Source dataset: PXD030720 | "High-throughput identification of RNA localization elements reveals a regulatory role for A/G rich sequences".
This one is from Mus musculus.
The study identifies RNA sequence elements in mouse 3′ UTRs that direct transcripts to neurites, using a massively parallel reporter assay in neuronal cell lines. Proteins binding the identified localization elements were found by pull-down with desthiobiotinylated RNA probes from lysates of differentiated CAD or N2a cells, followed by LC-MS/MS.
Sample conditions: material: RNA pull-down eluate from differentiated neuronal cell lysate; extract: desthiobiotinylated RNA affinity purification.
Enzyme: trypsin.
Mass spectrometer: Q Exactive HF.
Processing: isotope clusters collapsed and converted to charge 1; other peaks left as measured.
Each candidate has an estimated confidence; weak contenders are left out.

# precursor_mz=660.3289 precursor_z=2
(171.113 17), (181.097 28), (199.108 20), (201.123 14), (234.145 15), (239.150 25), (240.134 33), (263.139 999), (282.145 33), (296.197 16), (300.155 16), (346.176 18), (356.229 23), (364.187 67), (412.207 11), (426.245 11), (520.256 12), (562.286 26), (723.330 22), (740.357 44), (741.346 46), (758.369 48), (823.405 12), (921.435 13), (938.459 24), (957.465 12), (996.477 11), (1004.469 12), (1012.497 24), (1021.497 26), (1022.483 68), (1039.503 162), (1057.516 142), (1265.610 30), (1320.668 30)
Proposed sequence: QKVEGSEPTTPF, 85% / other, 15%
Modified residues: none
Mass error: +2.1 ppm
Bonds covered: 4 of 11
Protein: Nucleolin (Ncl, P09405)
Position in protein: 298-309
Residues the ladder does not order: Q1-V3, E4-E7, P8-T9, P11-F12
Peak annotations: y2 at 263.139; y3 at 364.187; y5 at 562.286; b3 at 356.229; b7 at 758.369; b10 at 1057.516; y3-H2O at 346.176; b2-H2O at 239.150; b2-NH3 at 240.134; b7-H2O at 740.357; b7-NH3 at 741.346; b9-H2O at 938.459; b10-H2O at 1039.503; b10-H2O 2+ at 520.256; int PT-CO at 171.113; int PT-H2O at 181.097; int PT at 199.108; int PTT-H2O at 282.145; int PTT at 300.155